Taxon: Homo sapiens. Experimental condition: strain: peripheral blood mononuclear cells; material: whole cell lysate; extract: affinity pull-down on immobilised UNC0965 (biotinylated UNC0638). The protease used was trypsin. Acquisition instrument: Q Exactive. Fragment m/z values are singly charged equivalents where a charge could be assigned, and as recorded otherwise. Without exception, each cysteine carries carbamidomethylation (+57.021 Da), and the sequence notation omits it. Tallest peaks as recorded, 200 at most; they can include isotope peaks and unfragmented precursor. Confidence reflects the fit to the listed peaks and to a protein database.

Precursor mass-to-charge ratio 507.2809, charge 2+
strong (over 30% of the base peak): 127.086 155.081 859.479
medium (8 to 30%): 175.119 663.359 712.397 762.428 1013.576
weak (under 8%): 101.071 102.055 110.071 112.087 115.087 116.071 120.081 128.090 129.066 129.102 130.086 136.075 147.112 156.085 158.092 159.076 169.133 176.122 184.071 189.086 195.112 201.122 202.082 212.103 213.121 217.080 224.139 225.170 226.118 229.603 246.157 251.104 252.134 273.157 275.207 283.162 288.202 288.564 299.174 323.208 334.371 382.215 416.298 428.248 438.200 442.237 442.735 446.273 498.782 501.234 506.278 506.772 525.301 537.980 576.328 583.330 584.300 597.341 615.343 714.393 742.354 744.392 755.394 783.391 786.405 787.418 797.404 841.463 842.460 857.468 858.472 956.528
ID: GPPVSCIKR 99%
Elemental formula: C43H76N14O12S
Theoretical neutral mass: 1012.5488 Da
Mass error: -1.5 ppm
Matched intensity: 64%
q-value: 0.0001
Organism: Homo sapiens
Observed mass: 1012.547 Da
Labelled peaks:
175.119 y1
416.298 y3
576.328 y4
663.359 y5
762.428 y6
859.479 y7
956.528 y8
155.081 b2
252.134 b3
158.092 y1-NH3
841.463 y7-H2O
842.460 y7-NH3
127.086 a2
224.139 a3
195.112 internal PP
112.087 imm(R-NH3)
128.090 a2 iso1
156.085 b2 iso1
176.122 y1 iso1